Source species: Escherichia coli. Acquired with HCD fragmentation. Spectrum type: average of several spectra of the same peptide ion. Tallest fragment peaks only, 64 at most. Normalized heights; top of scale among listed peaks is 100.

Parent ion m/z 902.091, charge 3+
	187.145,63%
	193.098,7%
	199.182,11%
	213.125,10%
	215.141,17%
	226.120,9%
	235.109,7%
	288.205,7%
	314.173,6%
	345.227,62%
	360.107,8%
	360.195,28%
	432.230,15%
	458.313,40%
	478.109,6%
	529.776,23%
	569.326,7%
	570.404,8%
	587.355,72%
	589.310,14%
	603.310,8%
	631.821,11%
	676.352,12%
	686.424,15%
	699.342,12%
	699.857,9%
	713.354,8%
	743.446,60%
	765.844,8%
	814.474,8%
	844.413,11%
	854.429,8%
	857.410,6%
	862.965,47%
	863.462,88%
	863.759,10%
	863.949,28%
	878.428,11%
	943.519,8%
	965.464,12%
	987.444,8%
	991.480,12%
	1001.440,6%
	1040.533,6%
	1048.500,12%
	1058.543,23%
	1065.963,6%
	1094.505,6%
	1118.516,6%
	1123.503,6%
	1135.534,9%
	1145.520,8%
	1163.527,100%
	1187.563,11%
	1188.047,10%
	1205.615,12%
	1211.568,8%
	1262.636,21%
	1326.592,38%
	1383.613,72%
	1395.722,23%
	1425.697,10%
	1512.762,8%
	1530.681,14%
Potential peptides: {"TLKKVEDEDFGYC[Carbamidomethyl]ESC[Carbamidomethyl]GVEIGIR": "99%"}
Mods: carbamidomethylation on C13 and carbamidomethylation on C16; Elemental formula: C115H182N30O41S2; Monoisotopic mass: 2703.2520 Da; Intensity explained: 40%; Source protein: RNA polymerase-binding transcription factor DksA (dksA, P0ABS1); Residues the ladder does not order: T1-L2, K3-V5, E6-D7, C13-C16, I22-R23
Peaks accounted for: 587.355 [y5] | 187.145 [a2] | 345.227 [y3] | 743.446 [y7] | 458.313 [y4] | 529.776 [b9²⁺] | 1058.543 [b9] | 1262.636 [b11] | 215.141 [b2] | 686.424 [y6] | 1205.615 [b10] | 631.821 [b11²⁺] | 1425.697 [b12] | 603.310 [b10²⁺] | 570.404 [b5] | 360.107 [DED internal] | 943.519 [b8] | 713.354 [b12²⁺] | 814.474 [b7] | 288.205 [y2] | 1040.533 [b9-H2O]